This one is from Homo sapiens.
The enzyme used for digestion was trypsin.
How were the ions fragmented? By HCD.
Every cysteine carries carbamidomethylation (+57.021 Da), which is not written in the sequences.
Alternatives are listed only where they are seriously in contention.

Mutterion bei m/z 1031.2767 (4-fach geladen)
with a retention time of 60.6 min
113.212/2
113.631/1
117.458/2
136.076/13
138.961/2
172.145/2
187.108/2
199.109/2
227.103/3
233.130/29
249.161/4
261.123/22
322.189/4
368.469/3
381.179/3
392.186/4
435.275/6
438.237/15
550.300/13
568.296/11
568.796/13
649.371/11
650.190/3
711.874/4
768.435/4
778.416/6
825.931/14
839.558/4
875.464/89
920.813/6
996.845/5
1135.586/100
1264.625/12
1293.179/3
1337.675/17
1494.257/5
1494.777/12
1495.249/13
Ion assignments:
- 322.189: y2 +FR
- 435.275: y3 +I
- 550.300: y4 +D
- 649.371: y5 +V
- 778.416: y6 +E
- 875.464: y7 +P
- 438.237: y7++
- 1135.586: y9 +PY
- 568.296: y9++
- 1264.625: y10 +E
- 392.186: b3 +YLD
- 1337.675: b12
- 1494.257: b27++
- 249.161: a2
- 187.108: internal-SV
- 199.109: internal-EP-CO
- 227.103: internal-EP
- 233.130: internal-PY-CO
- 261.123: internal-PY
- 136.076: Imm-Y
- 568.796: y9++ isotope
Best hit: YLDSVTNKDSTLPPIPHLHSLLSDDVEPYPEVDIFR, probability 0.90
Mods: none; Formula: C187H285N45O60; Explained intensity: 82%; Neutral mass: 4121.078 Da; Order not fixed by the main ion series: Y1-D3, S4-L12, P13-V26, P28-Y29, F35-R36